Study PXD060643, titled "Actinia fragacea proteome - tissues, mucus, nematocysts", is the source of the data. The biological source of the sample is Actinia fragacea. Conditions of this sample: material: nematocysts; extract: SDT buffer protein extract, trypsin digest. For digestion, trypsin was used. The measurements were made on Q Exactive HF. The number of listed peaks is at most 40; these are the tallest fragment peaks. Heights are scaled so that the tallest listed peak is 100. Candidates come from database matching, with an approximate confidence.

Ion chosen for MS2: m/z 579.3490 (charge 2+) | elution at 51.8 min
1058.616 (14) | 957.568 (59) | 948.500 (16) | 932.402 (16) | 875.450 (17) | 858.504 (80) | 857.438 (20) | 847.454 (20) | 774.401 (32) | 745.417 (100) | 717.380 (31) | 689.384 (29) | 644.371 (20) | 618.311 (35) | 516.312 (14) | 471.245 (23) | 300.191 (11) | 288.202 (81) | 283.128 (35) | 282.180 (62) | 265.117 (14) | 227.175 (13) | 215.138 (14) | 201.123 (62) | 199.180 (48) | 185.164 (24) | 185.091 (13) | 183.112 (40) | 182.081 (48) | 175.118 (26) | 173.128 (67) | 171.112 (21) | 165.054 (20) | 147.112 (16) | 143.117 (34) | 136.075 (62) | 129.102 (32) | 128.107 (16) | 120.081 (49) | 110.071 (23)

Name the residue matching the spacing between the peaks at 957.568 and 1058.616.
With a residue mass of 101.048, threonine (T) matches the gap of 101.048.

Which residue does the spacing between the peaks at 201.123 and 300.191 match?
The residue mass of valine (V) is 99.068, which matches the gap of 99.068.

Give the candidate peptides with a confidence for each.
VTVITQIDLR
How sure: almost certain, 99%

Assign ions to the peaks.
* 175.118 = y1+
* 288.202 = y2+
* 516.312 = y4+
* 644.371 = y5+
* 745.417 = y6+
* 858.504 = y7+
* 957.568 = y8+
* 1058.616 = y9+
* 201.123 = b2+
* 300.191 = b3+
* 183.112 = b2-H2O+
* 282.180 = b3-H2O+
* 173.128 = a2+
* 215.138 = internal-IT

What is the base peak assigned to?
The ion y6+ gives the peak at m/z 745.417; it corresponds to the last 6 residues (TQIDLR), charge 1+.

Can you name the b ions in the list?
b2 and b3.

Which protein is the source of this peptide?
Uncharacterized protein LOC116306451 (LOC116306451, A0A6P8J2T4, Actinia tenebrosa), residues 202 to 211.

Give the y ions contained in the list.
y1, y2, y4, y5, y6, y7, y8 and y9.